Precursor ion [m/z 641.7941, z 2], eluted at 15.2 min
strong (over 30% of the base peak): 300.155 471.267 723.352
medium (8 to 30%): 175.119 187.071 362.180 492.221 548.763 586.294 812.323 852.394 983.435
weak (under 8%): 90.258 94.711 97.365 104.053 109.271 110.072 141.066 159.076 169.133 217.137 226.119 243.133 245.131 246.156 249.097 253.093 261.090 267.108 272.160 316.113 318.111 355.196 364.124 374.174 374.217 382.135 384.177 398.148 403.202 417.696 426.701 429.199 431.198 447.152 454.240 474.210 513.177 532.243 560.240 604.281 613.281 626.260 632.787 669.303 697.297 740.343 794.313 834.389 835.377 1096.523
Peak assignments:
  175.12 y1
  246.16 y2
  374.22 y3
  471.27 y4
  586.29 y5
  723.35 y6
  362.18 y6^2
  852.39 y7
  426.70 y7^2
  983.44 y8
  492.22 y8^2
  1096.52 y9
  548.76 y9^2
  613.28 y10^2
  187.07 b2
  300.16 b3
  431.20 b4
  560.24 b5
  697.30 b6
  812.32 b7
  454.24 y4-NH3
  834.39 y7-H2O
  417.70 y7-H2O^2
  604.28 y10-H2O^2
  794.31 b7-H2O
  159.08 a2
  272.16 a3
  403.20 a4
  532.24 a5
  669.30 a6
  632.79 p-H2O^2
  217.14 int(IM-CO)
  226.12 int(PQ)
  243.13 int(EI)
  245.13 int(IM)
  249.10 int(EH-H2O)
  253.09 int(HD)
  261.09 int(ME)
  267.11 int(EH)
  364.12 int(EHD-H2O)
  374.17 int(EIM)
  382.14 int(EHD)
  398.15 int(MEH)
  513.18 int(MEHD)
  104.05 M immonium
  110.07 H immonium
Sequence: GEIMEHDPQAR
Assignment confidence: 99%
PTMs: none
Elemental formula: C52H83N17O19S
Precursor mass error: -2.8 ppm
Share of listed intensity explained: 94%
Bond coverage: 10 of 10
Protein: Small ribosomal subunit protein uS3 (rpsC, A1B033)
Location: 205-215
Stretches of unproven order: none

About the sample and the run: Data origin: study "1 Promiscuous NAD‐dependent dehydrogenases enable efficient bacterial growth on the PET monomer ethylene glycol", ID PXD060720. Material from Paracoccus denitrificans SD1 was analysed. Recorded for this sample: material: cells. The protease here was trypsin. Note that the data were acquired on Orbitrap Exploris 480 with HCD fragmentation.